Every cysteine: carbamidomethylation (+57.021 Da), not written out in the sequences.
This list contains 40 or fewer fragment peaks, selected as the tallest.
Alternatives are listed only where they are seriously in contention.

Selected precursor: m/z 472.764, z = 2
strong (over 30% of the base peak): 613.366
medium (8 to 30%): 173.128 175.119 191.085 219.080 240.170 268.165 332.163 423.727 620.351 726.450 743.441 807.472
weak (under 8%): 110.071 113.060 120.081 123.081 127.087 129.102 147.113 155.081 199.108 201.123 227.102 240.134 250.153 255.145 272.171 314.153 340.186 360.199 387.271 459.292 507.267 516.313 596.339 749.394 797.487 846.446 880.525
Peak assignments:
  175.12 y1 +R
  387.27 y3 +LV
  516.31 y4 +E
  613.37 y5 +P
  726.45 y6 +L
  797.49 y7 +A
  219.08 b2 +M[+15.9949]A
  332.16 b3 +L
  596.34 y5-17
  155.08 b2-64
  268.17 b3-64
  314.15 b3-18
  191.09 a2
  199.11 int PE-28
  227.10 int PE
  340.19 int LPE
First choice: M[+15.9949]ALPELVR (confidence 99%)
Modifications: oxidation on M1; Calculated monoisotopic mass: 943.5161 Da; Backbone bonds with an ion: 6 of 7; Protein's organism: Homo sapiens; Residues whose order the peaks leave open: L6-V7

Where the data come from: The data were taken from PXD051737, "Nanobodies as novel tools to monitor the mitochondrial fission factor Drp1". Sample source (organism): Homo sapiens. Digestion protease: trypsin. Which instrument? Q Exactive HF. These are deconvoluted peaks, so an ion of higher charge, the precursor included, can appear at its 1+ m/z.